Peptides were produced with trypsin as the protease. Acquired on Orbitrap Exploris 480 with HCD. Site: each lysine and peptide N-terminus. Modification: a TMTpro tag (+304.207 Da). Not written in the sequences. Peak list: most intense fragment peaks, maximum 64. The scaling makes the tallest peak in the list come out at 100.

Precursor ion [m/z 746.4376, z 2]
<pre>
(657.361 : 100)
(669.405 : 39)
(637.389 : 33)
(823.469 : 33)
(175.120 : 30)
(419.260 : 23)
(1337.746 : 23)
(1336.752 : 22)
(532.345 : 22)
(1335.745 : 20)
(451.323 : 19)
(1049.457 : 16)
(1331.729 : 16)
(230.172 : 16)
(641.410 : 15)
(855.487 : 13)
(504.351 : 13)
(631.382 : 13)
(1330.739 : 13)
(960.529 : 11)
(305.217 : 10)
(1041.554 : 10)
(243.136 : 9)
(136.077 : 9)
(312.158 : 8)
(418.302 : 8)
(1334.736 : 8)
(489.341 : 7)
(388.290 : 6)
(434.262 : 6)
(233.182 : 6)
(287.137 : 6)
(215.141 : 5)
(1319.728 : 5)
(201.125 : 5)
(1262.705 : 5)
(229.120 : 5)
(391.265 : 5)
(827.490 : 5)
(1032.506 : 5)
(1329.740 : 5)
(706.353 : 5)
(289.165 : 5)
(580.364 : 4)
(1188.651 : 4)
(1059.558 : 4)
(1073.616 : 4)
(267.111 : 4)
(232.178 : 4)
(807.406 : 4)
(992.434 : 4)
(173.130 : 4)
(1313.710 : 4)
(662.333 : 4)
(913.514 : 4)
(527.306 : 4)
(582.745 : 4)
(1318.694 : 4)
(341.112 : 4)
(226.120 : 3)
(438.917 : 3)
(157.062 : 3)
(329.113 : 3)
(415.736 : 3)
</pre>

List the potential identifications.
NLHWGEK (confidence 99%)

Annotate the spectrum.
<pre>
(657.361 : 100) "?"
(669.405 : 39) "b3"
(637.389 : 33) "y3"
(823.469 : 33) "y4"
(175.120 : 30) "?"
(419.260 : 23) "b1"
(1337.746 : 23) "?"
(1336.752 : 22) "?"
(532.345 : 22) "b2"
(1335.745 : 20) "?"
(451.323 : 19) "y1"
(1049.457 : 16) "?"
(1331.729 : 16) "?"
(230.172 : 16) "?"
(641.410 : 15) "a3"
(855.487 : 13) "b4"
(504.351 : 13) "a2"
(631.382 : 13) "?"
(1330.739 : 13) "?"
(960.529 : 11) "y5"
(305.217 : 10) "tag ion"
(1041.554 : 10) "b6"
(243.136 : 9) "?"
(136.077 : 9) "?"
(312.158 : 8) "?"
(418.302 : 8) "?"
(1334.736 : 8) "?"
(489.341 : 7) "?"
(388.290 : 6) "?"
(434.262 : 6) "?"
(233.182 : 6) "?"
(287.137 : 6) "?"
(215.141 : 5) "?"
(1319.728 : 5) "?"
(201.125 : 5) "?"
(1262.705 : 5) "?"
(229.120 : 5) "?"
(391.265 : 5) "a1"
(827.490 : 5) "a4"
(1032.506 : 5) "?"
(1329.740 : 5) "?"
(706.353 : 5) "?"
(289.165 : 5) "?"
(580.364 : 4) "y2"
(1188.651 : 4) "?"
(1059.558 : 4) "?"
(1073.616 : 4) "y6"
(267.111 : 4) "?"
(232.178 : 4) "?"
(807.406 : 4) "?"
(992.434 : 4) "?"
(173.130 : 4) "?"
(1313.710 : 4) "?"
(662.333 : 4) "?"
(913.514 : 4) "?"
(527.306 : 4) "?"
(582.745 : 4) "?"
(1318.694 : 4) "?"
(341.112 : 4) "?"
(226.120 : 3) "?"
(438.917 : 3) "?"
(157.062 : 3) "?"
(329.113 : 3) "?"
(415.736 : 3) "?"
</pre>

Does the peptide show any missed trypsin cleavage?
The peptide contains none.